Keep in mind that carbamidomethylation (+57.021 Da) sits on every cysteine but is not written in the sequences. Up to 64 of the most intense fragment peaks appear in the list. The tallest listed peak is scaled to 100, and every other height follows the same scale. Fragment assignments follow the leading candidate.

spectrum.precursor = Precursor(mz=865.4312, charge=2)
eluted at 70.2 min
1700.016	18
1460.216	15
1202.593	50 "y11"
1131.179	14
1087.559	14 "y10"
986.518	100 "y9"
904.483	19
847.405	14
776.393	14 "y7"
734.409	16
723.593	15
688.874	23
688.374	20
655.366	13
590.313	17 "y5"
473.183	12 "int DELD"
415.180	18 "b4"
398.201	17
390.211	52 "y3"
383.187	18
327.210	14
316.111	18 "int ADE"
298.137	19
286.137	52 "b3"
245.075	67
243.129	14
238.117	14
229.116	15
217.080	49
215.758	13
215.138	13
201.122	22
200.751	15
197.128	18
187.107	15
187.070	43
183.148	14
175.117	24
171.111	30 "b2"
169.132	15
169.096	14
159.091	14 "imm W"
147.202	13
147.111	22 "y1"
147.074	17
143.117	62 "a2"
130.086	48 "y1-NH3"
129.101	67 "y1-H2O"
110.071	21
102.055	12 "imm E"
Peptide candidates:
1. VADELDTPLGETVGWK: 99%
Calculated mass: 1728.8570 Da
Error: -5.3 ppm
Cleavages seen: 10 of 15
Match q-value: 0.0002

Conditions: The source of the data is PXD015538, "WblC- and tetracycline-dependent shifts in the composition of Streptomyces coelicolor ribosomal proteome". The sample under study is from Streptomyces coelicolor A3(2). Conditions of this sample: strain: A3(2); material: 70S ribosome fraction; genotype: wild type; treatment: untreated. Proteolysis was carried out with trypsin. Mass spectrometer Q Exactive, fragmentation HCD.